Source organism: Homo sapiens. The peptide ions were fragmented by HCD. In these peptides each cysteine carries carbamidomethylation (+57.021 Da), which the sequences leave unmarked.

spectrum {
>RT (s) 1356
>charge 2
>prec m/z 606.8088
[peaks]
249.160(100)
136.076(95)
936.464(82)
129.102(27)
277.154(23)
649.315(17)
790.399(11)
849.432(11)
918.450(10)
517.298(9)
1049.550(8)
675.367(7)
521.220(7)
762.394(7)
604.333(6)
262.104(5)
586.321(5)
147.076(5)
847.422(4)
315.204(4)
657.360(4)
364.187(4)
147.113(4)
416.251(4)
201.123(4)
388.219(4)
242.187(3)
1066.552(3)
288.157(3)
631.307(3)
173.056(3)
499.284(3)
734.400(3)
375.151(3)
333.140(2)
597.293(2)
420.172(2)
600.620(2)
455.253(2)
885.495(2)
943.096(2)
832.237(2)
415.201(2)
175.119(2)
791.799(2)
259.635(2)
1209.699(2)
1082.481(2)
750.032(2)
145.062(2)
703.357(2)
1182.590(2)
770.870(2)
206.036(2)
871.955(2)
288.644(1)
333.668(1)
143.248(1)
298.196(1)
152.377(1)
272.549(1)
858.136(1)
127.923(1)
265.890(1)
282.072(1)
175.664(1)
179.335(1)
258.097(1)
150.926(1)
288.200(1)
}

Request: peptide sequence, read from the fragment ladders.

The precursor at m/z 606.8088 with charge 2+ has a neutral mass of 1211.603 Da.

y series (read from the C-terminus; start 19.018, water plus a proton):
y? 147.076: +128.058 = perhaps Q, or A + G (order unknown)
y? 262.104: +115.028 = D
y? 333.140: +71.036 = A
y? 420.172: +87.032 = S
y? 521.220: +101.048 = T
y? 649.315: +128.095 = K
y? 762.394: +113.079 = L/I
y? 849.432: +87.038 = S
y? 936.464: +87.032 = S
y? 1049.550: +113.086 = L/I
MH+ minus the last y ion: 163.06 = Y

Stepping through the b ions from the N-terminus, beginning from a proton (1.007):
b2 277.154: +276.147 = perhaps L/I + Y (order unknown)
b3 364.187: +87.033 = S

The steps fix YLSSLKTSAD<gap 128.058>, where a mass stands for residues that they leave open. Mass does not tell L from I, so L stands for either.

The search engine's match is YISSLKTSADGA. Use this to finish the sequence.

128.058 Da is GA, whose residues add up to 128.059.
The whole peptide comes to 1211.603 Da, against 1211.603 measured.

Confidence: 99%
Peak labels:
147.076 y2 +GA
262.104 y3 +D
333.140 y4 +A
420.172 y5 +S
521.220 y6 +T
649.315 y7 +K
762.394 y8 +L
849.432 y9 +S
936.464 y10 +S
1049.550 y11 +I
277.154 b2 +YI
364.187 b3 +S
631.307 y7-H2O
918.450 y10-H2O
675.367 b6-NH3
388.219 b7-H2O^2
249.160 a2
145.062 DG-CO internal
173.056 DG internal
201.123 IS internal
242.187 LK internal
288.157 ISS internal
375.151 TSAD internal
416.251 SSLK internal
136.076 imm. Y